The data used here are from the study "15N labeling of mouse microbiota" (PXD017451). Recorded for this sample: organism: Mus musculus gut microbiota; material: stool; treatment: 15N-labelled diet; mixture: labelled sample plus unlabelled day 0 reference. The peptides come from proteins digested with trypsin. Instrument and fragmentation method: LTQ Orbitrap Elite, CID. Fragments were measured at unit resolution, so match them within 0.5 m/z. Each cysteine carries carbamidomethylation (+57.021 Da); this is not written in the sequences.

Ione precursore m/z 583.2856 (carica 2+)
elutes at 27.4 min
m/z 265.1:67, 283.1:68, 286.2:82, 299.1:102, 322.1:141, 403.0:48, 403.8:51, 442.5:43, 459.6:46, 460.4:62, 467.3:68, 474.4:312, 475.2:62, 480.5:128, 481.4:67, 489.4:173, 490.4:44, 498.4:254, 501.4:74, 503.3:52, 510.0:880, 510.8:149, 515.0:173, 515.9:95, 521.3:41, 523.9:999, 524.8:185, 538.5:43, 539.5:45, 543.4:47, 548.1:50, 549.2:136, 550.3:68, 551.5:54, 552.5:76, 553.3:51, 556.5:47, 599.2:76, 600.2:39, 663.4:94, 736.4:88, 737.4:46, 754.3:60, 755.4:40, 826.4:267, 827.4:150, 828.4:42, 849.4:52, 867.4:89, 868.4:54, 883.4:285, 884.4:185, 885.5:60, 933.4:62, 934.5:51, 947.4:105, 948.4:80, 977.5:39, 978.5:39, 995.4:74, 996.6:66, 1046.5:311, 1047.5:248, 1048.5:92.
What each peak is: y2 +YT = 283.1, y4 +YG = 503.3, y7 +HGG = 754.3, y8 +L = 867.4, y9 +Q = 995.4, y9²⁺ = 498.4, b3 +AVQ = 299.1, b5 +LH = 549.2, b7 +GG = 663.4, b8 +Y = 826.4, b9 +G = 883.4, b10 +Y = 1046.5, b10²⁺ = 523.9, y2-H2O = 265.1, y3-H2O = 322.1, y6-H2O = 599.2, y7-H2O = 736.4, y8-H2O = 849.4, y9-H2O = 977.5, y9-NH3 = 978.5, y9-H2O²⁺ = 489.4, a5 = 521.3, y6-H2O+i = 600.2, y7-H2O+i = 737.4, b8+i = 827.4, y8+i = 868.4, b9+i = 884.4, b10+i = 1047.5
Call: AVQLHGGYGYT
ID confidence: near certain
Mods: none | Theoretical neutral mass: 1164.5564 Da | Share of listed intensity explained: 54% | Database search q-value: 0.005 | Measured neutral mass: 1164.557 Da | Peptide ends: one end was not made by the enzyme